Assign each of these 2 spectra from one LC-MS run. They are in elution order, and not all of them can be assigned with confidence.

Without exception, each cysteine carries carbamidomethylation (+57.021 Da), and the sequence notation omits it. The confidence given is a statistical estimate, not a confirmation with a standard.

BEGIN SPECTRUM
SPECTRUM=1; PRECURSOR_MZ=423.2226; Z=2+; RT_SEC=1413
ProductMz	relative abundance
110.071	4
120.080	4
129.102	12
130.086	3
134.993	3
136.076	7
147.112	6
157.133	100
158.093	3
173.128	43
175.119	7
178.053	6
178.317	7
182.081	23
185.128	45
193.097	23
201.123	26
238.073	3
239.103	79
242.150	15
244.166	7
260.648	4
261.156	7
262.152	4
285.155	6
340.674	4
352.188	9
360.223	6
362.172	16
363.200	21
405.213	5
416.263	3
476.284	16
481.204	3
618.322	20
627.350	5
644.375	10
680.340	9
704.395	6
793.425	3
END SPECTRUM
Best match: not identified

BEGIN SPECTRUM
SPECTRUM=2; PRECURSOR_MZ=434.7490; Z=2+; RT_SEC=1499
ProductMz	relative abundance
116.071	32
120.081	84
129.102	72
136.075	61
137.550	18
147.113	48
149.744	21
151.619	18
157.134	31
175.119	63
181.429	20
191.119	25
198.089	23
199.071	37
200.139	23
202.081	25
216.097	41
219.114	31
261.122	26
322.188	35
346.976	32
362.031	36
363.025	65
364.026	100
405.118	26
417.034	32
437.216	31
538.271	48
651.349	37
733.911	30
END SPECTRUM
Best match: FAFATLAK, moderate
Peak identities: imm. F = 120.081; y1-H2O = 129.102; y1 = 147.113; a2 = 191.119; y2-H2O = 200.139; b2 = 219.114; b4 = 437.216; b5 = 538.271; b6 = 651.349

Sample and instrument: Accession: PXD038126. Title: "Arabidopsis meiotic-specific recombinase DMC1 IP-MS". Species sampled: Arabidopsis thaliana. The sample: treatment: anti-FLAG immunoprecipitation. Digested with trypsin. Mass spectrometer Orbitrap Fusion Lumos, fragmentation HCD.